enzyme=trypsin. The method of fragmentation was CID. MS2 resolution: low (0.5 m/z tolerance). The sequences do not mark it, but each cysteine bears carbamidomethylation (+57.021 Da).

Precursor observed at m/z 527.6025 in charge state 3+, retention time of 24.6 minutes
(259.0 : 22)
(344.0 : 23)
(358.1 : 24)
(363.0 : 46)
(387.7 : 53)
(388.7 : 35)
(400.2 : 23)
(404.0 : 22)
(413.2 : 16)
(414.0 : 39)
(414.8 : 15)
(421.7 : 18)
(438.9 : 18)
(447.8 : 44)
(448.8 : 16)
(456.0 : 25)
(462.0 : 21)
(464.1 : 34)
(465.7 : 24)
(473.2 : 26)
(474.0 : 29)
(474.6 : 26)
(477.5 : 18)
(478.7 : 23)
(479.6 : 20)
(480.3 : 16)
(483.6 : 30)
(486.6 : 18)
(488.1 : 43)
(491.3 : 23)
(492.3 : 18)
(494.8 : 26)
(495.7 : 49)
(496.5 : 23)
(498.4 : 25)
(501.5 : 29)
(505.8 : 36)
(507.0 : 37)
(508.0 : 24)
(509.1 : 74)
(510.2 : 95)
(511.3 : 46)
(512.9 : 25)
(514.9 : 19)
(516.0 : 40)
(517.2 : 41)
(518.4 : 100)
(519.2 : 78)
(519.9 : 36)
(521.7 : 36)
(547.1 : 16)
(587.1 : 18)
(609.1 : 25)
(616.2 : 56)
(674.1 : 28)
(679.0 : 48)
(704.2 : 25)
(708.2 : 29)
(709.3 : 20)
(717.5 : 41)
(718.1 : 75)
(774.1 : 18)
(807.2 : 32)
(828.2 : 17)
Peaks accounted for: 259.0 is b2-NH3, 387.7 is y7 2+, 404.0 is b7 2+, 447.8 is b8 2+, 464.1 is b4, 488.1 is y4, 494.8 is y9 2+, 521.7 is prec-H2O 3+, 547.1 is b10 2+, 616.2 is y5, 708.2 is b6, 774.1 is y7, 807.2 is b7
Putative peptide: KFTSEDVSAQNQVK
Probability correct: 98%
Mods: none
Molecular formula: C67H109N19O25
Monoisotopic mass: 1579.7842 Da
Error: +0.9 ppm
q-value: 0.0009
Observed mass: 1579.786 Da
Order taken from the database: K1-S4, N11-K14